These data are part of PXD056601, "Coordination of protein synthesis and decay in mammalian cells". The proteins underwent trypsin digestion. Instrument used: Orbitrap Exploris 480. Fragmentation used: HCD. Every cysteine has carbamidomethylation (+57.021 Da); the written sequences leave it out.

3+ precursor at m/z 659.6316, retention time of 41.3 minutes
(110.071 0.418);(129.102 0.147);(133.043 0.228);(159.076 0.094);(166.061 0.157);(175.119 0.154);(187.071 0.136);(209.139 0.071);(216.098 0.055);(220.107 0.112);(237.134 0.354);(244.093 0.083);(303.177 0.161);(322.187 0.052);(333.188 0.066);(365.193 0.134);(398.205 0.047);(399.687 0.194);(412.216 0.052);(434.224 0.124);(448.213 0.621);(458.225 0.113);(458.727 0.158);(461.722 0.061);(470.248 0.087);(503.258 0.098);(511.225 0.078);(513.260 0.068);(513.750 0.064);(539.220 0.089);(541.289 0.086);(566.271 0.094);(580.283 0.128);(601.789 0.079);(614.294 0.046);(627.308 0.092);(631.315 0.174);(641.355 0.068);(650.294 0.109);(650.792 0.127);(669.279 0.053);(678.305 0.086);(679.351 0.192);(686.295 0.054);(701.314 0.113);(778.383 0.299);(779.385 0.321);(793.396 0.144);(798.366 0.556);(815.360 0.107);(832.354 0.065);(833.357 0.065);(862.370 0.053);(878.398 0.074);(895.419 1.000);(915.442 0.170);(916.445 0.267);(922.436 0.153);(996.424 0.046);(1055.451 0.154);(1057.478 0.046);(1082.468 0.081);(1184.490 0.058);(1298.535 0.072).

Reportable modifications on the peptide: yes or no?
No reportable modification.

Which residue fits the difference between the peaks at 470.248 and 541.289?
The difference is 71.041, which corresponds to alanine (A), residue mass 71.037.

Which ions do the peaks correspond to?
175.119	y1
333.188	y3
470.248	y4
541.289	y5
701.314	y6
798.366	y7
399.687	y7 2+
895.419	y8
448.213	y8 2+
1055.451	y9
1184.490	y10
1298.535	y11
237.134	b2
365.193	b3
580.283	b6
679.351	b7
793.396	b8
922.436	b9
461.722	b9 2+
1082.468	b10
878.398	y8-NH3
862.370	y16-NH3 2+
209.139	a2
159.076	internal-GT
216.098	internal-GTG
244.093	internal-NE
110.071	immonium H
133.043	immonium C(cam)

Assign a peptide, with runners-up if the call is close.
  VHQGTGVNECPPCAHSAR | secure

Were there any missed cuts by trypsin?
Missed sites: 0.

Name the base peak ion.
Ion: y8. m/z: 895.419. Corresponds to the last 8 residues (PPCAHSAR), charge 1+.

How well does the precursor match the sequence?
We calculate m/z 659.6320, so the error is -0.6 ppm.

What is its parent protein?
Collagen alpha-1(XVI) chain (Col16a1, Q8BLX7), residues 307 to 324.